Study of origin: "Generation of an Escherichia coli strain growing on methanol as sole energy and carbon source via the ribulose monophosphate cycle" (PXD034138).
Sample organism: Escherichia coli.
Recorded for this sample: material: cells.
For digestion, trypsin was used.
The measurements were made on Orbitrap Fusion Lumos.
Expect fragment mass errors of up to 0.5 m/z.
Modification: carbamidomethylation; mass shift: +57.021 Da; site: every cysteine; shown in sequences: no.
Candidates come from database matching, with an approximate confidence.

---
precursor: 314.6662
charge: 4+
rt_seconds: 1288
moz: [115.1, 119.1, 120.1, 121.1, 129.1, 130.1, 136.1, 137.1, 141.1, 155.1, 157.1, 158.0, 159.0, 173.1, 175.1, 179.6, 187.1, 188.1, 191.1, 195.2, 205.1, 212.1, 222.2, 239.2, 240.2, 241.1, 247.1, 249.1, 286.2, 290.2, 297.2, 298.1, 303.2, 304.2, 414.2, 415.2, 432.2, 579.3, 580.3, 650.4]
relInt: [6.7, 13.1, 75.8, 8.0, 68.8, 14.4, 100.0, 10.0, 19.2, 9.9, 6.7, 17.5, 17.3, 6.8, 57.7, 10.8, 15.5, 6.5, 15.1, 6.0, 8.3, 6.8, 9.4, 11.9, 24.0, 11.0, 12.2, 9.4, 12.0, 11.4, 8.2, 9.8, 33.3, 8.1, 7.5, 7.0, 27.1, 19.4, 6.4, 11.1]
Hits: {"KQYGEAFEKR": "very high"}
Modifications: none
Theoretical neutral mass: 1254.6357 Da
Error: +0.0 ppm
Cleavages seen: 6 of 9
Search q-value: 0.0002
Neutral mass: 1254.636 Da
Ions assigned: y1 at 175.1 | y2 at 303.2 | y3 at 432.2 | y4 at 579.3 | y4++ at 290.2 | y5 at 650.4 | b2++ at 129.1 | y1-H2O at 157.1 | y2-NH3 at 286.2 | y3-H2O at 414.2 | b2-NH3 at 240.2 | b2-H2O or b4++ at 239.2 | immonium F at 120.1 | immonium Y at 136.1 | y4 M+1 at 580.3